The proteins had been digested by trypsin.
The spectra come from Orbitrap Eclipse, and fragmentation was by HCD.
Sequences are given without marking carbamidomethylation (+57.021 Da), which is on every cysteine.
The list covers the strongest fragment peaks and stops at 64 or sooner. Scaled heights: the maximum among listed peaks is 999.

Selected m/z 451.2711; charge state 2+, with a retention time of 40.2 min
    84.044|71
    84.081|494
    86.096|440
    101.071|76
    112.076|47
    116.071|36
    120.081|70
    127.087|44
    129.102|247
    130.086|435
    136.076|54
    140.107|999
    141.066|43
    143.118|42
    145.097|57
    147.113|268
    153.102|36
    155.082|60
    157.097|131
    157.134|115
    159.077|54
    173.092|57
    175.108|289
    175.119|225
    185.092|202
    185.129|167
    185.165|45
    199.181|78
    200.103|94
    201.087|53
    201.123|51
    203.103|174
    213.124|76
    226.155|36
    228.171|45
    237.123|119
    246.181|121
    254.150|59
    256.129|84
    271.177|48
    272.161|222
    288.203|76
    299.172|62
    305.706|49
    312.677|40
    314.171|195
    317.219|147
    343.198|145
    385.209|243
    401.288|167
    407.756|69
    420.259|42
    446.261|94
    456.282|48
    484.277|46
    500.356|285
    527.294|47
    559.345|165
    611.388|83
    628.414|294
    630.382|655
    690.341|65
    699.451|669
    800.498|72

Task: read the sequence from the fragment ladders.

Neutral mass 900.528 Da (precursor m/z 451.2711, 2+).

Reading from the C-terminal end, the y series starts at water plus a proton (19.018):
y1 147.113: +128.095 = K
y2 246.181: +99.068 = V
y3 317.219: +71.038 = A
y4 446.261: +129.042 = E
y5 559.345: +113.084 = L/I
y6 630.382: +71.037 = A
Subtracting the last y ion from MH+: 271.15 = residues not identified by this step

With a proton (1.007) as the starting point, the b ladder from the N-terminus reads:
b 272.161: +271.154 = residues not identified by this step
b 343.198: +71.037 = A
b 456.282: +113.084 = L/I

The steps fix [271.154 Da]ALEAVK, where a mass stands for residues that they leave open. L stands for leucine or isoleucine, which have the same mass.

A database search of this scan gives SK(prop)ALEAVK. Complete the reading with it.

SK(prop) accounts for the 271.154 gap (calc. 271.153).
Total: 900.528 Da calculated, 900.528 Da from the precursor.

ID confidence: 0.90
Interpreted peaks: 84.044 immonium E-H2O; 84.081 immonium K-NH3; 86.096 immonium L/I; 129.102 y1-H2O; 130.086 y1-NH3; 147.113 y1; 228.171 y2-H2O; 246.181 y2; 254.150 b2-H2O; 272.161 b2; 314.171 int. ALE; 317.219 y3; 343.198 b3; 385.209 int. ALEA; 407.756 y7++; 446.261 y4; 456.282 b4; 559.345 y5; 630.382 y6